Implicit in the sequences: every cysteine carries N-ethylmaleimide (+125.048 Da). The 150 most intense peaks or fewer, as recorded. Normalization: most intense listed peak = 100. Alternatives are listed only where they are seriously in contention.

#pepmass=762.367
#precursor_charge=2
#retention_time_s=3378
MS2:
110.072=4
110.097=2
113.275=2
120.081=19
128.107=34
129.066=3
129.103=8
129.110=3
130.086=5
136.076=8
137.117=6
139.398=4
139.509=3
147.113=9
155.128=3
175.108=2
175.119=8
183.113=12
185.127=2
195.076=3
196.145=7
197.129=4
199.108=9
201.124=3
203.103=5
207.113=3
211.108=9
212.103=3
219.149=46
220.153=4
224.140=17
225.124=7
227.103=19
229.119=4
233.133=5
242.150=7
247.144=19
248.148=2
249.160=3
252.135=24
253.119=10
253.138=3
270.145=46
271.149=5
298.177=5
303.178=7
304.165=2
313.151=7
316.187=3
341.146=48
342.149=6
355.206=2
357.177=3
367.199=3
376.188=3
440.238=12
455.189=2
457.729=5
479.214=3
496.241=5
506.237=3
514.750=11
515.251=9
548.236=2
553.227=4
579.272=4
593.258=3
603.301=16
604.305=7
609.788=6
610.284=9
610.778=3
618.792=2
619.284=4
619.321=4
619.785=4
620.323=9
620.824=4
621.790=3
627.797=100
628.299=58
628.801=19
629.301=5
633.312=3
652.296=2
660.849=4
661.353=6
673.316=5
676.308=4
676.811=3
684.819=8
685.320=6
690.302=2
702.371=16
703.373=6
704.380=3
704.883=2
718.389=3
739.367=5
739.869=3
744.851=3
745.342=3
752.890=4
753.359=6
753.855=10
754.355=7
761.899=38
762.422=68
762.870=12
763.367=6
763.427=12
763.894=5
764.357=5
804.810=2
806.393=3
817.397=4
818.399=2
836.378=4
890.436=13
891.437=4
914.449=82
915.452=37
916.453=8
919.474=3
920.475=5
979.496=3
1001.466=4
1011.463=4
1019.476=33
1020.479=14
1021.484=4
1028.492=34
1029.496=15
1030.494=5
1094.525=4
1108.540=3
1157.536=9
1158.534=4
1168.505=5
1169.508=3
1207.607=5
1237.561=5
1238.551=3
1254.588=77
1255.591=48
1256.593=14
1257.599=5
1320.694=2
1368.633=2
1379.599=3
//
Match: [Acetyl]-LNPENPDVYHQR (45%)
Measured neutral mass: 1522.719 Da
Peak labels: 175.119 (y1), 303.178 (y2), 440.238 (y3), 603.301 (y4), 702.371 (y5), 817.397 (y6), 914.449 (y7), 457.729 (y7(2+)), 1028.492 (y8), 514.750 (y8(2+)), 1157.536 (y9), 579.272 (y9(2+)), 1254.588 (y10), 627.797 (y10(2+)), 1368.633 (y11), 684.819 (y11(2+)), 270.145 (b2), 367.199 (b3), 496.241 (b4), 610.284 (b5), 1011.463 (y8-NH3), 506.237 (y8-NH3(2+)), 1237.561 (y10-NH3), 618.792 (y10-H2O(2+)), 619.284 (y10-NH3(2+)), 676.308 (y11-NH3(2+)), 252.135 (b2-H2O), 253.119 (b2-NH3), 479.214 (b4-NH3), 593.258 (b5-NH3), 128.107 (a1), 242.150 (a2), 753.359 (precursor-H2O(2+)), 753.855 (precursor-NH3(2+)), 199.108 (PE-CO internal), 212.103 (NP internal), 227.103 (PE internal), 341.146 (NPE internal), 455.189 (NPEN internal), 553.227 (PENPD internal), 652.296 (PENPDV internal), 110.072 (imm(H)), 136.076 (imm(Y)), 129.110 (a1 M+1), 253.138 (b2-H2O M+1), 271.149 (b2 M+1), 342.149 (NPE internal M+1), 515.251 (y8(2+) M+1), 604.305 (y4 M+1), 619.785 (y10-NH3(2+) M+1), 628.299 (y10(2+) M+1), 628.801 (y10(2+) M+2), 629.301 (y10(2+) M+3), 676.811 (y11-NH3(2+) M+1), 685.320 (y11(2+) M+1), 703.373 (y5 M+1), 704.380 (y5 M+2), 754.355 (precursor-NH3(2+) M+1), 818.399 (y6 M+1), 915.452 (y7 M+1), 916.453 (y7 M+2), 1029.496 (y8 M+1), 1030.494 (y8 M+2), 1158.534 (y9 M+1), 1255.591 (y10 M+1), 1256.593 (y10 M+2), 1257.599 (y10 M+3)

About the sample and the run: Species of origin: Drosophila melanogaster. Conditions of this sample: strain: S2R+; material: cells; silac mix: Hakai knockdown (heavy) vs lacZ control knockdown (light), forward. The protein sample was treated with trypsin for digestion. The instrument was Q Exactive Plus, and the fragmentation method was HCD.